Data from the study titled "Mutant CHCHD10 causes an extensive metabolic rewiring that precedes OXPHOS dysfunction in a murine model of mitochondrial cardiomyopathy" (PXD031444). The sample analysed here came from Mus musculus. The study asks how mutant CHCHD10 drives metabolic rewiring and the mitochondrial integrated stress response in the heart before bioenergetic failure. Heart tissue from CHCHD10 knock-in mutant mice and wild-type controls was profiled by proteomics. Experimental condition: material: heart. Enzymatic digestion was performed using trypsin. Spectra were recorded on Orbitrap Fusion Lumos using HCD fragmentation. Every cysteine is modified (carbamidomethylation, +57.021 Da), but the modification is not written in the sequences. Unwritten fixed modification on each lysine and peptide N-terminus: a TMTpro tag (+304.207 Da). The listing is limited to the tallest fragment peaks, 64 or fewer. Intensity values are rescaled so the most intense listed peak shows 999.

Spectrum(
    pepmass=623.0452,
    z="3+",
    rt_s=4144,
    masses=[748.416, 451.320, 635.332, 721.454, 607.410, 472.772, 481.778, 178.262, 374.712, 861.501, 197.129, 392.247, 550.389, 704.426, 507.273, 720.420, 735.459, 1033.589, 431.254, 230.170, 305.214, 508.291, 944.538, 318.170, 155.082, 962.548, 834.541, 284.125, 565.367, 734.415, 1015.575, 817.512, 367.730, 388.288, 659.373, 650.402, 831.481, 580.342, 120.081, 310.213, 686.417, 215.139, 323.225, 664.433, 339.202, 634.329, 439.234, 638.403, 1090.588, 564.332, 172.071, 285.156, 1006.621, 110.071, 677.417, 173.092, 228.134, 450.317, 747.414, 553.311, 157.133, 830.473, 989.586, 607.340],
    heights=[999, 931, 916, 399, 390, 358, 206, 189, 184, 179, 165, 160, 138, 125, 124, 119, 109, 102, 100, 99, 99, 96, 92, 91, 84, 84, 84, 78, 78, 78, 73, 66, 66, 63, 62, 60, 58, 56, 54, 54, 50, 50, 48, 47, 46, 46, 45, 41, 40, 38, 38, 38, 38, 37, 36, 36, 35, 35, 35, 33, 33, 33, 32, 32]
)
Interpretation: SDQIITAINGVK [near certain]
PTMs: only the fixed ones; Formula: C70[13C]14H145N17[15N]4O25; Monoisotopic mass: 1866.1072 Da; Precursor error: +3.5 ppm; Matched intensity: 67%; Cleavages seen: 11 of 11; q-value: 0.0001; Protein's organism: Mus musculus; Precursor neutral mass: 1866.114 Da
Assignments:
* 155.08 = int TA-H2O
* 172.07 = int NG
* 173.09 = int TA
* 197.13 = int IT-H2O
* 215.14 = int IT
* 228.13 = int IN
* 285.16 = int ING
* 305.21 = intact tag
* 392.25 = b1+
* 451.32 = y1+
* 507.27 = b2+
* 550.39 = y2+
* 607.34 = a3+
* 607.41 = y3+
* 635.33 = b3+
* 704.43 = y4-NH3+
* 720.42 = a4+
* 721.45 = y4+
* 748.42 = b4+
* 817.51 = y5-NH3+
* 834.54 = y5+
* 861.50 = b5+
* 944.54 = b6-H2O+
* 962.55 = b6+
* 989.59 = y7-NH3+
* 1006.62 = y7+
* 1015.58 = b7-H2O+
* 1033.59 = b7+
Probable second peptide in the scan: AFGPGLEGGLVNK, charge 3, m/z 623.04; its peaks: y2+ 565.37, b3+ 580.34, y3+ 664.43, b5+ 734.42, b9+ 1090.59